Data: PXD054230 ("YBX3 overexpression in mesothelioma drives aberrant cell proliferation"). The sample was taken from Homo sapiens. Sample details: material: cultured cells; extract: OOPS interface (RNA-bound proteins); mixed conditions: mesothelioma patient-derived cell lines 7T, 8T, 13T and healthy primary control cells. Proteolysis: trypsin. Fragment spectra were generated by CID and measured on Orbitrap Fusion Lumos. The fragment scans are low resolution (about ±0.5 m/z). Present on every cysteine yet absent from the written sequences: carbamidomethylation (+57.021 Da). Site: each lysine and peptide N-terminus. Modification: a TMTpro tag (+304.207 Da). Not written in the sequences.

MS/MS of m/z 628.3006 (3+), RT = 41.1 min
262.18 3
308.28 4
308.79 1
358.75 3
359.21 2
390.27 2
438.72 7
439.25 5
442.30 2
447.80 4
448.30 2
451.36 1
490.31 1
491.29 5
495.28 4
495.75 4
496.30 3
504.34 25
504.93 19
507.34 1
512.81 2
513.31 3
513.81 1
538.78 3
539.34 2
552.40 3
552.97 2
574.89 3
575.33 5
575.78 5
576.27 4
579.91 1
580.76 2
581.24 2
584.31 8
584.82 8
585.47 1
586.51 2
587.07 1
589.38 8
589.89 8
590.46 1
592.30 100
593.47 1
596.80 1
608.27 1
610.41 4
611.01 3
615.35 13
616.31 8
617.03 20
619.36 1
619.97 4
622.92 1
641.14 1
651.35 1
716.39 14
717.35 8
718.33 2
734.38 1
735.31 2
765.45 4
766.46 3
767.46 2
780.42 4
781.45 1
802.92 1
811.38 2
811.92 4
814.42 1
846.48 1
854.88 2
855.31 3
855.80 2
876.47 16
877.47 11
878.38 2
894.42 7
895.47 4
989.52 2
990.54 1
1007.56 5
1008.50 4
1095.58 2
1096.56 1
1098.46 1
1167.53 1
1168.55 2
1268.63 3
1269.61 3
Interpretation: SDGSENLCTPQQSR
P(correct): 0.99
Modifications: only the fixed ones; Molecular formula: C68[13C]7H124N22[15N]2O30S; Calculated monoisotopic mass: 1881.8811 Da; Mass error: -0.6 ppm; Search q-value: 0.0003; Taxon: Homo sapiens; Precursor neutral mass: 1881.880 Da; Order not shown by the fragments: S1-S4, P10-Q12
Matched peaks:
y(2) 262.18
y(5) 615.35
y(5)^2+ 308.28
y(6) 716.39
y(6)^2+ 358.75
y(7) 876.47
y(7)^2+ 438.72
y(9)^2+ 552.40
y(10)^2+ 617.03
b(5) 780.42
b(6) 894.42
b(7) 1007.56
b(7)^2+ 504.34
b(8)^2+ 584.31
b(9) 1268.63
b(13)^2+ 854.88
b(8)-H2O^2+ 575.33
y(6) M+1 717.35
b(5) M+1 781.45
y(7) M+1 877.47
b(6) M+1 895.47
b(7) M+1 1008.50